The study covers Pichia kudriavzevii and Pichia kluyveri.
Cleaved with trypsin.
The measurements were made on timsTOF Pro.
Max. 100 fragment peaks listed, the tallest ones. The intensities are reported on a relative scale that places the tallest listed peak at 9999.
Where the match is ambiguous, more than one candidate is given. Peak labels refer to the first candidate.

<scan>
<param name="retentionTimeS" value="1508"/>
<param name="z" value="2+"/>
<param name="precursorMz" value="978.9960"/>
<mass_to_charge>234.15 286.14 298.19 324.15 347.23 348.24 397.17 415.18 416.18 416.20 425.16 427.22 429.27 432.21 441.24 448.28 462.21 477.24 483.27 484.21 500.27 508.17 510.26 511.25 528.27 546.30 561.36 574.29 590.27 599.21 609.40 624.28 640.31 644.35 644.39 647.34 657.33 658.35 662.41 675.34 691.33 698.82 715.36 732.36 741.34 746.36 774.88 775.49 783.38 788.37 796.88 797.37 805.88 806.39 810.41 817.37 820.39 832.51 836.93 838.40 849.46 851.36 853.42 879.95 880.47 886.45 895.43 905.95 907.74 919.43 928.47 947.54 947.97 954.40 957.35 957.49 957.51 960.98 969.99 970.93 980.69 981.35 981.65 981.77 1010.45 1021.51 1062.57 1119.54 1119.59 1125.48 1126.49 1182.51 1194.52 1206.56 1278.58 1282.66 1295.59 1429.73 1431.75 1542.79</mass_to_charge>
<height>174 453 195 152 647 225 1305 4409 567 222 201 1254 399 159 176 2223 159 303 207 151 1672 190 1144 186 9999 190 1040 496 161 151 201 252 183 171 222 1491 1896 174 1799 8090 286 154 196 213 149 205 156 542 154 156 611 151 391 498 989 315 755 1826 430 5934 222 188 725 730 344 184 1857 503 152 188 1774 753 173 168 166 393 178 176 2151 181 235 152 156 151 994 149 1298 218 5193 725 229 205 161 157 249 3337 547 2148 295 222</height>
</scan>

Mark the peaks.
b5 (528.27), b6 (675.34), b7 (838.40), y11 (1119.59), b4 (415.18), y12 (1282.66), y4 (448.28), p-18(2+) (969.99), y13 (1429.73), b6-18 (657.33), b8 (895.43), y8 (832.51), y6 (662.41), y17(2+) (928.47), a5 (500.27), a6 (647.34), b4-18 (397.17), y10 (1062.57), internal PSEI (427.22), b5-18 (510.26), y5 (561.36), b9 (1010.45), a7 (810.41), b7-18 (820.39), y9 (947.54), y16(2+) (879.95), b10 (1125.48), y3 (347.23), b12 (1295.59), y7 (775.49), internal PSEIF (574.29), b3 (286.14), internal LTLT (429.27), internal SEIF (477.24), y6-18 (644.39), y14 (1542.79), b11 (1182.51), y13(2+) (715.36)

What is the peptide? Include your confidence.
{"TPSEIFYGDDGLTLTLSK": "99%"}

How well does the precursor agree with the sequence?
m/z (calc) = 978.9937; error = +2.4 ppm.